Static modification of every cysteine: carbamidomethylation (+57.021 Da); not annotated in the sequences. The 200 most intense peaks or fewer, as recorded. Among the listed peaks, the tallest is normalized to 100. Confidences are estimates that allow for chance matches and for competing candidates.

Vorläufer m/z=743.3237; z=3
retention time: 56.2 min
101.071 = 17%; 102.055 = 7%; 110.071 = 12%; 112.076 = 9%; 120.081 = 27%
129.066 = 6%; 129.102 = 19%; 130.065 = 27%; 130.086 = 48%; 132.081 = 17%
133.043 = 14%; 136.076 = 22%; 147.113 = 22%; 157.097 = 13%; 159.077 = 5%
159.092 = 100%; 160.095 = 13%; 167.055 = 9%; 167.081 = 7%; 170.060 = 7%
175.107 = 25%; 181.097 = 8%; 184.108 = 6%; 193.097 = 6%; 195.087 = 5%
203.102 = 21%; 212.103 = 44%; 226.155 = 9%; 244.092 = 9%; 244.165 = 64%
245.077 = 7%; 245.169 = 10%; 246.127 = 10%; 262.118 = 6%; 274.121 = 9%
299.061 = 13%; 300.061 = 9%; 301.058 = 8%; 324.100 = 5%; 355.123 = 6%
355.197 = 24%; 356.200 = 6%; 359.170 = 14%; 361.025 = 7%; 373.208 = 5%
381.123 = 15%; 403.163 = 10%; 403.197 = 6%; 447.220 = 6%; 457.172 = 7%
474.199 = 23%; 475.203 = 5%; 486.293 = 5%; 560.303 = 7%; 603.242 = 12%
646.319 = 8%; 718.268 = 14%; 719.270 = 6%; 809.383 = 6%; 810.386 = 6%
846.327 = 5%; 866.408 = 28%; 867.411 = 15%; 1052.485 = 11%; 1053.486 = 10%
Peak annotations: 147.113 y1 +K | 244.165 y2 +P | 373.208 y3 +E | 486.293 y4 +L | 646.319 y5 +C | 809.383 y6 +Y | 866.408 y7 +G | 1052.485 y8 +W | 203.102 b2 +TT | 129.102 y1-H2O | 130.086 y1-NH3 | 226.155 y2-H2O | 355.197 y3-H2O | 175.107 a2 | 184.108 internal PN-CO | 212.103 internal PN | 244.092 internal DQ | 245.077 internal DE | 246.127 internal CL-CO | 262.118 internal NF | 274.121 internal CL | 324.100 internal YC | 359.170 internal PNF | 381.123 internal GYC | 403.163 internal CLE | 474.199 internal PNFD | 603.242 internal PNFDE | 718.268 internal PNFDED | 101.071 imm. Q | 102.055 imm. E | 120.081 imm. F | 133.043 imm. C(cam) | 136.076 imm. Y | 159.092 imm. W | 160.095 imm. W 13C | 245.169 y2 13C | 356.200 y3-H2O 13C | 475.203 internal PNFD 13C | 719.270 internal PNFDED 13C | 810.386 y6 13C | 867.411 y7 13C | 1053.486 y8 13C
Proposed peptide: TTPNFDEDQQWGYCLEPK
Estimated probability: 99%
Other contenders: none in contention
Calculated monoisotopic mass: 2226.9528 Da; Explained intensity: 78%; Bond coverage: 9 of 17; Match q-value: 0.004; Neutral mass: 2226.949 Da; Cleavage: one end was not made by the enzyme; Order taken from the database: P3-Q10

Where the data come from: Organism: Mus musculus. Digestion enzyme: trypsin. Acquisition instrument: Q Exactive.